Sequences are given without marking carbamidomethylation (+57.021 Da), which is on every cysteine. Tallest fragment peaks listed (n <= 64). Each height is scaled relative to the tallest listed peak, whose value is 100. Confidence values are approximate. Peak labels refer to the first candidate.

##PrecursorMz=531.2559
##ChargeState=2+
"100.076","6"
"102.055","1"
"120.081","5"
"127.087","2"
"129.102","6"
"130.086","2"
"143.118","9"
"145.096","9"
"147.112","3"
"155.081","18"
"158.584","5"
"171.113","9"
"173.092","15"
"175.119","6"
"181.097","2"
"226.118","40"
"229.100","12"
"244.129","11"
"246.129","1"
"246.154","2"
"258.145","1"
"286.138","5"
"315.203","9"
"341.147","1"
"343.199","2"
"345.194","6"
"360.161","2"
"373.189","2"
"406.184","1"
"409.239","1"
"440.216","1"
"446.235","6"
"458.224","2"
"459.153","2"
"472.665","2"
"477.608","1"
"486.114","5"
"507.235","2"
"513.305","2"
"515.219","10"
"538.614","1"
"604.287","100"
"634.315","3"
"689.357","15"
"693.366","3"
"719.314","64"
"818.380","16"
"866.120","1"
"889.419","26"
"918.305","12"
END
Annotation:
y1 175.12
y2 246.15
y3 406.18
y4 507.24
y5 604.29
y6 719.31
y6++ 360.16
y7 818.38
y8 889.42
b2 173.09
b3 244.13
b4 343.20
b5 458.22
b2-H2O 155.08
b3-H2O 226.12
b5-H2O 440.22
a2 145.10
a4 315.20
int. AV-CO 143.12
int. AV 171.11
int. AVD 286.14
Candidate: ATAVDPTCAR - 99%
Modifications: only the fixed ones | Elemental formula: C42H72N14O16S | Error: +0.1 ppm | Cleavages seen: 8 of 9 | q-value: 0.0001 | Species: Homo sapiens

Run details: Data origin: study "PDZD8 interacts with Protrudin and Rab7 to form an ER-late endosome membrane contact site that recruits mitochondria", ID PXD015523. Species of origin: Homo sapiens. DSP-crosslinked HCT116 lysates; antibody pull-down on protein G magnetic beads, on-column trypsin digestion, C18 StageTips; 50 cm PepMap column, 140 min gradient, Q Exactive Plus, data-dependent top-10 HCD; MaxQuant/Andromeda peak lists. Enzymatic digestion was performed using trypsin. What were the spectra measured on? Q Exactive Plus. Processing: isotope clusters collapsed and converted to charge 1; other peaks left as measured.